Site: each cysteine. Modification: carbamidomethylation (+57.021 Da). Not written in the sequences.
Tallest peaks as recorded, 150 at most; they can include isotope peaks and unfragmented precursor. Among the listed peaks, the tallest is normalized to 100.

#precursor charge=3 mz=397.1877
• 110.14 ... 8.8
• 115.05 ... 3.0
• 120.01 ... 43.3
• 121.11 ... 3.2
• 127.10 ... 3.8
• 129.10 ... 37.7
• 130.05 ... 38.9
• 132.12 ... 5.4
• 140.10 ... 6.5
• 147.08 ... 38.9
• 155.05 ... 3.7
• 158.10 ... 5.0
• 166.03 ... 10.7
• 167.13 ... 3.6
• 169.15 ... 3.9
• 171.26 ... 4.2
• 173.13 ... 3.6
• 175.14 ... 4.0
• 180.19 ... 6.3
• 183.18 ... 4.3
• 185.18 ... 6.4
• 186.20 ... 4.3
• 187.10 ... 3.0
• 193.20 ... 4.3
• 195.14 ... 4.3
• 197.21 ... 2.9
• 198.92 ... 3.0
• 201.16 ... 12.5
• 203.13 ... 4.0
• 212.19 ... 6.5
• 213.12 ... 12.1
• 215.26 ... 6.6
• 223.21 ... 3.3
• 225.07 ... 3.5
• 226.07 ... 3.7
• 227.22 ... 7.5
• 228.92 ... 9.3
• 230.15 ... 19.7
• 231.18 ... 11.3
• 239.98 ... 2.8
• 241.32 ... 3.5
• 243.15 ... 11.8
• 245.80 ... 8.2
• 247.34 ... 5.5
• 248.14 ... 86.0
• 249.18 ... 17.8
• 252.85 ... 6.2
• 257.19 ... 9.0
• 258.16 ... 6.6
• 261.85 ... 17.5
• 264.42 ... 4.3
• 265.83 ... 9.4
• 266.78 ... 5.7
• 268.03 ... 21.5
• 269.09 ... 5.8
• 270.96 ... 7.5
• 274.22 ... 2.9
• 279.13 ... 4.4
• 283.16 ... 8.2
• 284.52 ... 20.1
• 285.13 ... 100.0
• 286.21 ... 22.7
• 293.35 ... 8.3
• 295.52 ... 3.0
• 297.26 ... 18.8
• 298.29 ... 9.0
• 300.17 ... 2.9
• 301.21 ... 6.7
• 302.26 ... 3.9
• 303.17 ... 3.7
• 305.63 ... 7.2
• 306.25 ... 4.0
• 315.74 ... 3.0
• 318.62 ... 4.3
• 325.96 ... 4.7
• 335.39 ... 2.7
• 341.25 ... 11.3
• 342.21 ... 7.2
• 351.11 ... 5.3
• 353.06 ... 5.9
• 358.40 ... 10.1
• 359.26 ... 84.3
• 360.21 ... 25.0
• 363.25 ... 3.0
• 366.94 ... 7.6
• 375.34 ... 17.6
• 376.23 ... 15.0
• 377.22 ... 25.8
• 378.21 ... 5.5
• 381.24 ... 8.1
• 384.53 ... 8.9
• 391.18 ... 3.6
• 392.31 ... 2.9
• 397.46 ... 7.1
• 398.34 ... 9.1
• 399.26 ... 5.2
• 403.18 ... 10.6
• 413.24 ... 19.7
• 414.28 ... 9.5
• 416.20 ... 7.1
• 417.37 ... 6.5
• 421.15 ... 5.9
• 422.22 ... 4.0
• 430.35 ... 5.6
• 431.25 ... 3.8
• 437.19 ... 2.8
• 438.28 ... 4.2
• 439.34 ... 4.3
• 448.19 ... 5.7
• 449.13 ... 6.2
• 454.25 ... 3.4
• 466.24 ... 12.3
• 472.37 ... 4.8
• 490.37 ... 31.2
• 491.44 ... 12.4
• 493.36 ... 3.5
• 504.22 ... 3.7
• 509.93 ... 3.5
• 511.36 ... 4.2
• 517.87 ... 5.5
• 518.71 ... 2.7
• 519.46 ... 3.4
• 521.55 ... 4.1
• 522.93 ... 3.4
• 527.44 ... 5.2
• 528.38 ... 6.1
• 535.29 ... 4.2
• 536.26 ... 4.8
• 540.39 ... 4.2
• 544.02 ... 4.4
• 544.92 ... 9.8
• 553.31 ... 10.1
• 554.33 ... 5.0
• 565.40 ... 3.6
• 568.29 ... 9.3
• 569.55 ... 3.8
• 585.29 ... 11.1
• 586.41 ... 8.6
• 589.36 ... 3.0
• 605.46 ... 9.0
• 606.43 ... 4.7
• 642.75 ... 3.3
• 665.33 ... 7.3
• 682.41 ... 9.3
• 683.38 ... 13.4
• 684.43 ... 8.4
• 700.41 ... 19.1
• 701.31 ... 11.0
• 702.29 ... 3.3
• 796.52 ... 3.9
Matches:
1. FHQDGDLETK: firm
Modifications: none
Elemental formula: C51H76N14O19
Calculated mass: 1188.5411 Da
Neutral mass: 1188.541 Da
Residues whose order the peaks leave open: F1-H2, D4-G5
Peaks accounted for:
285.13: b2
248.14: y2
120.01: imm F
147.08: y1
130.05: y1-NH3
129.10: y1-H2O
490.37: y4
377.22: y3
230.15: y2-H2O
413.24: b3
491.44: y4 iso1
585.29: b5
605.46: y5
257.19: a2
110.14: imm H
293.35: b5++
245.80: y4++
378.21: y3 iso1
606.43: y5 iso1

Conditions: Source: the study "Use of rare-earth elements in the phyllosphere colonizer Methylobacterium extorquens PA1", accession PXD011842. Species: Methylorubrum extorquens PA1. Experimental condition: strain: PA1; material: bacterial cells. The protein sample was treated with trypsin for digestion. Note that the data were acquired on Orbitrap Fusion with HCD fragmentation. Fragment tolerance: 0.5 m/z.